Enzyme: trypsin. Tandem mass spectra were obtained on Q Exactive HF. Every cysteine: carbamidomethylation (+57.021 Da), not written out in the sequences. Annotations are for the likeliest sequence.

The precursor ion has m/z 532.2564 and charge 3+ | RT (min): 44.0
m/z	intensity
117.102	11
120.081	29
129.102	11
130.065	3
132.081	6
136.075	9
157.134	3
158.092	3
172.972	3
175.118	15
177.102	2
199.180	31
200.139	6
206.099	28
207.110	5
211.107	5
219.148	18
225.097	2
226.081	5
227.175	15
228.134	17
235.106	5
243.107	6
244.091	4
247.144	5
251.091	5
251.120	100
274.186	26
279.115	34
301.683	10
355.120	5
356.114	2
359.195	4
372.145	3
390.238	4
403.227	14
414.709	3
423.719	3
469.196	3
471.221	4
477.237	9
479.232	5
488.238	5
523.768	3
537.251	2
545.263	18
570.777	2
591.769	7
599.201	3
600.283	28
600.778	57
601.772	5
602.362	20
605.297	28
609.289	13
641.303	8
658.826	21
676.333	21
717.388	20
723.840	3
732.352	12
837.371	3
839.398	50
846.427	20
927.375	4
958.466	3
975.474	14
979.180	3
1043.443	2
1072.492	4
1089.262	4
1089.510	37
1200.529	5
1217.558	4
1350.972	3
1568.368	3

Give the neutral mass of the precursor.
1593.747 Da, which is the difference m/z − 1.00728 multiplied by 3.

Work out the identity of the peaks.
| m/z | ion |
|---|---|
| 175.118 | y1 +R |
| 274.186 | y2 +V |
| 403.227 | y3 +E |
| 602.362 | y5 +AK |
| 301.683 | y5^2 |
| 717.388 | y6 +D |
| 359.195 | y6^2 |
| 846.427 | y7 +E |
| 423.719 | y7^2 |
| 975.474 | y8 +E |
| 488.238 | y8^2 |
| 1089.510 | y9 +N |
| 545.263 | y9^2 |
| 1217.558 | y10 +Q |
| 609.289 | y10^2 |
| 658.826 | y11^2 +V |
| 732.352 | y12^2 +F |
| 279.115 | b2 +MF |
| 158.092 | y1-NH3 |
| 414.709 | y7-H2O^2 |
| 479.232 | y8-H2O^2 |
| 1072.492 | y9-NH3 |
| 1200.529 | y10-NH3 |
| 600.283 | y10-H2O^2 |
| 600.778 | y10-NH3^2 |
| 723.840 | y12-NH3^2 |
| 251.120 | a2 |
| 200.139 | int AK |
| 219.148 | int FV-CO |
| 226.081 | int NE-H2O |
| 228.134 | int VQ |
| 243.107 | int QN |
| 244.091 | int NE |
| 247.144 | int FV |
| 471.221 | int VQNE |
| 120.081 | F immonium |

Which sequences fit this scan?
- MFVQNEEDAKEVR (0.99)